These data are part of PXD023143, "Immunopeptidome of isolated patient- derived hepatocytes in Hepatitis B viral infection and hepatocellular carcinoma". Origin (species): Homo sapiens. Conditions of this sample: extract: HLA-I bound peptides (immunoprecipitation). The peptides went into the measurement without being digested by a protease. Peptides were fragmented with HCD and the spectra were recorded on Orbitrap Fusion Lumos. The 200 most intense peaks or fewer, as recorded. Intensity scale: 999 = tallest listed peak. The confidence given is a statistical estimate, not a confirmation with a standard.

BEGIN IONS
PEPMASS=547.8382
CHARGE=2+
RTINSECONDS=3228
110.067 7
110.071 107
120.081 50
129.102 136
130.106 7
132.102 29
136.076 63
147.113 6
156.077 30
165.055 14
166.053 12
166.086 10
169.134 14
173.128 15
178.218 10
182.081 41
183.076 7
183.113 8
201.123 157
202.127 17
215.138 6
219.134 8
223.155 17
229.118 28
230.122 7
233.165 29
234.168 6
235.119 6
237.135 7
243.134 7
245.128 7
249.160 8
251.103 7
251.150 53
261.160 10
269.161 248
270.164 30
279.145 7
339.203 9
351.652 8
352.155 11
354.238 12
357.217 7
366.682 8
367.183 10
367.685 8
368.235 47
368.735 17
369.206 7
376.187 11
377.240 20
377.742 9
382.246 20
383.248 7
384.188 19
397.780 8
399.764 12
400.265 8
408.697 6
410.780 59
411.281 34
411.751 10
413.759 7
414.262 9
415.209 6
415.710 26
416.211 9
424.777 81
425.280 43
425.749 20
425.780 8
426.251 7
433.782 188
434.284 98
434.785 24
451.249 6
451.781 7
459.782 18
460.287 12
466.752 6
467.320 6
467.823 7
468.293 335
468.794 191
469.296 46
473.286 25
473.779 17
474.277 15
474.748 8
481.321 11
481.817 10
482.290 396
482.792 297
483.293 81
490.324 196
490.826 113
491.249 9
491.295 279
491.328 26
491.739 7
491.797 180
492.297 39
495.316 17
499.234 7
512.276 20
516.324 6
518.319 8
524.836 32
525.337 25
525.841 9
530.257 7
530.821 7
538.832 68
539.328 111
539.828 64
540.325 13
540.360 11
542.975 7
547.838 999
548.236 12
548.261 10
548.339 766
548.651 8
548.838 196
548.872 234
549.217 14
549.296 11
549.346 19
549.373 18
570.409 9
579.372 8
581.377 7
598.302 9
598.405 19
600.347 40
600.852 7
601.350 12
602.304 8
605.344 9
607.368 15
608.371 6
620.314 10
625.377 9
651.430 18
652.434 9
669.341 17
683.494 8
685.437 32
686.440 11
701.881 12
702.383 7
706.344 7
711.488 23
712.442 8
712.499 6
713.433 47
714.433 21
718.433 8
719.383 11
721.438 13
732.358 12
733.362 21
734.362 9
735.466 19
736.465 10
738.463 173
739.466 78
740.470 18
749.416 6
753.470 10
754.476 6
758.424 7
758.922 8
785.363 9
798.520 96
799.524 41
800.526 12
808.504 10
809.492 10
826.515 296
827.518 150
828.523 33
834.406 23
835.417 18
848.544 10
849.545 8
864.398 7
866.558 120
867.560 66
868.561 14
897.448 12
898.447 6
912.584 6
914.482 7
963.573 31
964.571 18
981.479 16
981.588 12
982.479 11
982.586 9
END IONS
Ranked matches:
1. DLKSRIIHL - 99%
Mass error: +1.0 ppm
Explained intensity: 66%
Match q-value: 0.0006
Taxon: Homo sapiens
Residues the ladder does not order: none
Marked peaks: immonium H = 110.071 | y1 = 132.102 | a2 = 201.123 | a2 iso1 = 202.127 | b2 = 229.118 | b2 iso1 = 230.122 | y2-H2O = 251.150 | y2 = 269.161 | y2 iso1 = 270.164 | b3-H2O = 339.203 | b3 = 357.217 | y3 = 382.246 | y3 iso1 = 383.248 | b7++ = 413.759 | y7-H2O++ = 424.777 | y7-H2O++ iso1 = 425.280 | y7-H2O++ iso2 = 425.780 | y7++ = 433.782 | y7++ iso1 = 434.284 | y7++ iso2 = 434.785 | b8-H2O++ = 473.286 | b8-NH3++ = 473.779 | b8-NH3++ iso1 = 474.277 | y8-H2O++ = 481.321 | b8++ = 482.290 | b8++ iso1 = 482.792 | b8++ iso2 = 483.293 | y8++ = 490.324 | y8++ iso1 = 490.826 | y8++ iso2 = 491.328 | precursor-H2O++ = 538.832 | precursor-NH3++ = 539.328 | precursor-NH3++ iso1 = 539.828 | precursor-NH3++ iso2 = 540.325 | precursor++ = 547.838 | precursor++ iso1 = 548.339 | precursor++ iso2 = 548.838 | b5 = 600.347 | b5 iso1 = 601.350 | y5 = 651.430 | y5 iso1 = 652.434 | a6 = 685.437 | a6 iso1 = 686.440 | b6 = 713.433 | b6 iso1 = 714.433 | y6-NH3 = 721.438 | y6 = 738.463 | y6 iso1 = 739.466 | y6 iso2 = 740.470 | a7 = 798.520 | a7 iso1 = 799.524 | a7 iso2 = 800.526 | b7-H2O = 808.504 | b7-NH3 = 809.492 | b7 = 826.515 | b7 iso1 = 827.518 | b7 iso2 = 828.523 | y7-H2O = 848.544 | y7-H2O iso1 = 849.545 | y7 = 866.558 | y7 iso1 = 867.560 | y7 iso2 = 868.561 | b8 = 963.573 | b8 iso1 = 964.571